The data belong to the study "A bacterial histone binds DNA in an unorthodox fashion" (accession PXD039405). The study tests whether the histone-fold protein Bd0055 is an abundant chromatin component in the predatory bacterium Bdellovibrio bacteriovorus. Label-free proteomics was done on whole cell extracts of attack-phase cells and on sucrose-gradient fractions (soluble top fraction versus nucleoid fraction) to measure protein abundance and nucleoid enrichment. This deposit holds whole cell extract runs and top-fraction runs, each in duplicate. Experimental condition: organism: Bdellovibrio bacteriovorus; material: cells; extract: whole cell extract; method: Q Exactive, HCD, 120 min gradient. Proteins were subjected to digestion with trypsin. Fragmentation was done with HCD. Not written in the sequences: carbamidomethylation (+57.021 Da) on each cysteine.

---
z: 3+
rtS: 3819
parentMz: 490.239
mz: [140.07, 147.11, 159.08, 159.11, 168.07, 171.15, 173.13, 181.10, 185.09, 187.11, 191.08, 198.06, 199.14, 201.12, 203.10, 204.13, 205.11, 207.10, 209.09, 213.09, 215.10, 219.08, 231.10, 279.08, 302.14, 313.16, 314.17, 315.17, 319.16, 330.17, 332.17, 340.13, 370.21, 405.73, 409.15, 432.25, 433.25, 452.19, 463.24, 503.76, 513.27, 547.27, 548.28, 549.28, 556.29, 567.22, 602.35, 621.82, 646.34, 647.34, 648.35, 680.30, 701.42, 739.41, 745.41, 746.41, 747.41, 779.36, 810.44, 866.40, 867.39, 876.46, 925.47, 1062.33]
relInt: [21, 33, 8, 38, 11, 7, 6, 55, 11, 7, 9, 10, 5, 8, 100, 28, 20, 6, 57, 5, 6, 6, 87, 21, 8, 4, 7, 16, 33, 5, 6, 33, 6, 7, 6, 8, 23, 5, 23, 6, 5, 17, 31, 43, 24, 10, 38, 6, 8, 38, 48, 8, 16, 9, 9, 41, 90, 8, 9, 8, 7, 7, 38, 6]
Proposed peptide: EPMSVDAHNELVK (90%)
Modifications: none
Chemical formula: C62H101N17O22S
Theoretical neutral mass: 1467.7028 Da
Cleavages seen: 7 of 12
Source protein: Putative formiminoglutamase (Bd1603, Q6MMM4)
Location: 124-136
Observed mass: 1467.695 Da
Peak labels: 147.11 is y1, 209.09 is b2-H2O, 302.14 is int(SVD), 340.13 is b3-H2O, 370.21 is y6++, 405.73 is y7++, 452.19 is int(AHNE), 463.24 is y8++, 503.76 is y9-H2O++, 556.29 is y10++, 602.35 is y5, 621.82 is y11++, 739.41 is y6, 810.44 is y7, 925.47 is y8